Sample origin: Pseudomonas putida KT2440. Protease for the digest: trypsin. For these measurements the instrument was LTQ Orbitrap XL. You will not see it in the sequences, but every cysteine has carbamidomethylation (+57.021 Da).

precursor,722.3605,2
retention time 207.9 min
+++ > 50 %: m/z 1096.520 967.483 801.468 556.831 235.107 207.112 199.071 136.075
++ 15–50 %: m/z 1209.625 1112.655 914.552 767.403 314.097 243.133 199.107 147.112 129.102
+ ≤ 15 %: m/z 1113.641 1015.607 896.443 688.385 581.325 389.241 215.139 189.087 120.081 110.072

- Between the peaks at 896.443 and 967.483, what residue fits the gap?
  The gap equals 71.040 and corresponds to alanine (A), which has a residue mass of 71.037.

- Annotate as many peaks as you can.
  - 147.112: y1 +K
- 581.325: y5
- 767.403: y6 +W
- 896.443: y7 +E
- 967.483: y8 +A
- 1096.520: y9 +E
- 1209.625: y10 +I
- 235.107: b2 +AY
- 129.102: y1-H2O
- 207.112: a2
- 215.139: int. IE-CO
- 243.133: int. IE
- 120.081: imm(F)
- 136.075: imm(Y)

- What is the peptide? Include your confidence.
  AYIEAEWSSFLK [99%]
Likely also present: DTDPTILEAVLEK, charge 2, m/z 722.38; its peaks: y6 688.385, y7 801.468, y8 914.552, y10 1112.655